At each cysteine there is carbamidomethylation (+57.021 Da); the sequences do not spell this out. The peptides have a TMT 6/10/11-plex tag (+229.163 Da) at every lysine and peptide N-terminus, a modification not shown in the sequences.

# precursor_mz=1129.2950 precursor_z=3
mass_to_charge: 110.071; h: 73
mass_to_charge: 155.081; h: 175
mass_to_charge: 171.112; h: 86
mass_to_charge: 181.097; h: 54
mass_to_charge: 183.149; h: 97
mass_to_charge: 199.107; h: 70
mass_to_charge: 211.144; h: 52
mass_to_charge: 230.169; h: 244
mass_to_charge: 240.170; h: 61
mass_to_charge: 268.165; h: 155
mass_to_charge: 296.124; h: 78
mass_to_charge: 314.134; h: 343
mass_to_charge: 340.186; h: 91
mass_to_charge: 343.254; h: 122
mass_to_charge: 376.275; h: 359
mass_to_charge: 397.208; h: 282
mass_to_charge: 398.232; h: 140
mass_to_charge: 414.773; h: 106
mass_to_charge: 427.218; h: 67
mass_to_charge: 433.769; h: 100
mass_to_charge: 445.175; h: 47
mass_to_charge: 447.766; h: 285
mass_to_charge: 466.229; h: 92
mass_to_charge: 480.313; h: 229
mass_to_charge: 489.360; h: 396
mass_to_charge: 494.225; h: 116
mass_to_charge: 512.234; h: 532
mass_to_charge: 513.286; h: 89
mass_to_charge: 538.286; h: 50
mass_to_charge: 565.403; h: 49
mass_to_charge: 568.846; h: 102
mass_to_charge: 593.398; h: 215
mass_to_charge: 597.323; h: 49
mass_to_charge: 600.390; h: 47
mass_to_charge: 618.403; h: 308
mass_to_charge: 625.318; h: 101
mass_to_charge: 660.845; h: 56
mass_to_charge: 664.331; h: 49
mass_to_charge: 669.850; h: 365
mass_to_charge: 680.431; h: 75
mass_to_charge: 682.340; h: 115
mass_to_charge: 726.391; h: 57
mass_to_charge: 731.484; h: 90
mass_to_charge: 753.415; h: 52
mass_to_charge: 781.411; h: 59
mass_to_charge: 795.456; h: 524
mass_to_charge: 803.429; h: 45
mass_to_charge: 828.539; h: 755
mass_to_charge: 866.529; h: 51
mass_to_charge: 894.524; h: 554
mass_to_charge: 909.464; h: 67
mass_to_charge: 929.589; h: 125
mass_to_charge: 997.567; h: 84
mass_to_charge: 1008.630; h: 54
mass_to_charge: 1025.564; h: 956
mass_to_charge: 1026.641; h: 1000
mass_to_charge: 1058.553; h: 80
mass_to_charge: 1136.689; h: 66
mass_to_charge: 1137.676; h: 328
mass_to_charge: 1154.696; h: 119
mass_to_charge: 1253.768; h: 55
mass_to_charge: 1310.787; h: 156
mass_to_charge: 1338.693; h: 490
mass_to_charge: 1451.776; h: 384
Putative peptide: IHISDVMPTDLPGLEDLGVQPTPLELK
Est. probability: 99%
Intensity explained: 93%; Bonds covered: 20 of 26; Source protein: NADH dehydrogenase [ubiquinone] 1 alpha subcomplex subunit 9, mitochondrial (Ndufa9, Q9DC69); Position in protein: 322-348; Species: Mus musculus; Neutral mass: 3384.863 Da
Interpreted peaks:
- y1, 376.275
- y2, 489.360
- y3, 618.403
- y4, 731.484
- y5, 828.539
- y5^2, 414.773
- y6, 929.589
- y7, 1026.641
- y8, 1154.696
- y9, 1253.768
- y10, 1310.787
- b1, 343.254
- b2, 480.313
- b3, 593.398
- b4, 680.431
- b5, 795.456
- b5^2, 398.232
- b6, 894.524
- b6^2, 447.766
- b7, 1025.564
- b7^2, 513.286
- b10, 1338.693
- b10^2, 669.850
- b11, 1451.776
- b11^2, 726.391
- b13^2, 803.429
- y3-H2O, 600.390
- y7-H2O, 1008.630
- y8-H2O, 1136.689
- y8-NH3, 1137.676
- y8-H2O^2, 568.846
- b10-H2O^2, 660.845
- a3, 565.403
- a6, 866.529
- a7, 997.567
- int. PG, 155.081
- int. GL, 171.112
- int. PT-H2O, 181.097
- int. LP-CO, 183.149
- int. PT, 199.107
- int. LP, 211.144
- int. LPG, 268.165
- int. PTD-H2O, 296.124
- int. PTD, 314.134
- int. PLE, 340.186
- int. PGLE, 397.208
- int. PTDL, 427.218
- int. MPTD, 445.175
- int. PGLED, 512.234
- int. PTPLE, 538.286
- int. PGLEDL, 625.318
- Imm-H, 110.071
- whole tag, 230.169

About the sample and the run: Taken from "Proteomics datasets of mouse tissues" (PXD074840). Biological source: Mus musculus. Recorded for this sample: strain: C57BL/6N; sex: male and female mixed in TMT set. The proteins underwent trypsin digestion. Fragmentation by HCD; spectra measured on Orbitrap Exploris 240.